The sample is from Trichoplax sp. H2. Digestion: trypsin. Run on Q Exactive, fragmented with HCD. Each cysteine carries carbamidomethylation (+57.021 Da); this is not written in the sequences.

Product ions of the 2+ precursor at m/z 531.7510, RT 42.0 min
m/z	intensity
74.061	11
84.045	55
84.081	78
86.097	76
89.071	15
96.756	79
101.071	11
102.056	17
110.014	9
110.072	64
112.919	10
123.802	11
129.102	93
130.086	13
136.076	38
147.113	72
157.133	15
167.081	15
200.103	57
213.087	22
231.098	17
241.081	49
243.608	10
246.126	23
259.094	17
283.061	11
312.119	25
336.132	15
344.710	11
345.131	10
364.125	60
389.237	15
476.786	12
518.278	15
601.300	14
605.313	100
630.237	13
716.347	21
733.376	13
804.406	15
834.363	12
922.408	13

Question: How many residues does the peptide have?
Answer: 9 residues in total.

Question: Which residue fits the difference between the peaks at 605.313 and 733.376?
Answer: Gap 128.063: glutamine (Q), residue mass 128.059.

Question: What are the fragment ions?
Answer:
147.113  y1
389.237  y3
518.278  y4
605.313  y5
733.376  y6
804.406  y7
259.094  b2
129.102  y1-18
130.086  y1-17
716.347  y6-17
241.081  b2-18
312.119  b3-18
102.056  a1
231.098  a2
84.045  imm(E-18)
84.081  imm(K-17)
86.097  imm(L/I)
101.071  imm(Q)

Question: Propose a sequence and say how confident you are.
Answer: EEAQSEIEK
Reliability: 0.99